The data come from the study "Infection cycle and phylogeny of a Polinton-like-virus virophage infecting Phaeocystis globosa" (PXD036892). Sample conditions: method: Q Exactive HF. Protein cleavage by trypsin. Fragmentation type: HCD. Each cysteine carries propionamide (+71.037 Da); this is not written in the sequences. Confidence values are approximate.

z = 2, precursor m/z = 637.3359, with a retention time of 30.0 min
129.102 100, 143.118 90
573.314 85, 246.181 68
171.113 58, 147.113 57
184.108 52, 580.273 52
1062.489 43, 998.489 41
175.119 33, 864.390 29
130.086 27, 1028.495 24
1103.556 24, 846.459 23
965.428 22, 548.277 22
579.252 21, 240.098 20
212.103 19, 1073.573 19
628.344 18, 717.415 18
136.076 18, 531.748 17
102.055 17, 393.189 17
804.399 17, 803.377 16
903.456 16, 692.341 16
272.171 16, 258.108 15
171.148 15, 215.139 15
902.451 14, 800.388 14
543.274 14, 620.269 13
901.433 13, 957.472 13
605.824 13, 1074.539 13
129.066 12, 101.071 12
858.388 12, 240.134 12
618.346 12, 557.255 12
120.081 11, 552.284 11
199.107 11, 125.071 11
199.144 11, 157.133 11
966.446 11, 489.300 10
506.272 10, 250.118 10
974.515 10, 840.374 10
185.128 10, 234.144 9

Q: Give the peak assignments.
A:
147.113,y1
246.181,y2
489.300,y4
618.346,y5
717.415,y6
846.459,y7
974.515,y8
1103.556,y9
552.284,y9^2+
171.113,b2
557.255,b5
1028.495,b9
129.102,y1-18
130.086,y1-17
543.274,y9-18^2+
143.118,a2
101.071,Q immonium
102.055,E immonium

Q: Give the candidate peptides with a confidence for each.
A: GIEQEVEKDVK
Conf.: near certain

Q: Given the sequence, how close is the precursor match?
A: The m/z should be 637.3353 in theory, so the error is +0.9 ppm.

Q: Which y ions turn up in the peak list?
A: y1, y2, y4, y5, y6, y7, y8 and y9.

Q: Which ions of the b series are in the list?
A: b2, b5 and b9.

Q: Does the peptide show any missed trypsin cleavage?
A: 1, after K8.